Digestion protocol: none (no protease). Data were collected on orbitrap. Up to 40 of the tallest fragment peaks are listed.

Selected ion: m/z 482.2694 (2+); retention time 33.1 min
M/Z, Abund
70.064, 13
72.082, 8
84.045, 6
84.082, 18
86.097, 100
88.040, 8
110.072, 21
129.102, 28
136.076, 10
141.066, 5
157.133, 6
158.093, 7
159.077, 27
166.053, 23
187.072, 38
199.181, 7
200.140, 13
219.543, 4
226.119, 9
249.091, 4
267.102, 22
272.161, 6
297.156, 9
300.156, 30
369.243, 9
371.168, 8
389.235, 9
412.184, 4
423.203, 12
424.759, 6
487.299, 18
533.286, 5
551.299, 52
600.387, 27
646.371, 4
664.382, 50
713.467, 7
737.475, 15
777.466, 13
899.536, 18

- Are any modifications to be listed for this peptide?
  Yes. Present: oxidation on M8.

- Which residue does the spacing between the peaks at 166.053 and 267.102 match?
  The spacing of 101.049 matches threonine (T), whose residue mass is 101.048.

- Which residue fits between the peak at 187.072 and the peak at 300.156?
  Observed difference: 113.084. Matching residue: leucine or isoleucine (L/I). Residue mass: 113.084.

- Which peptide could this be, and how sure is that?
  {"DALLKRTM[+15.9949]": "99%"}

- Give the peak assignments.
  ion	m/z
K-NH3 immonium	84.082
L/I immonium	86.097
a1	88.040
a2	159.077
y1	166.053
b2	187.072
y2-H2O	249.091
y2	267.102
a3	272.161
b3	300.156
y6++	389.235
y3	423.203
y7++	424.759
y4-CH4SO	487.299
y4-H2O	533.286
y4	551.299
y5-CH4SO	600.387
y5-H2O	646.371
y5	664.382
y6-CH4SO	713.467
y6	777.466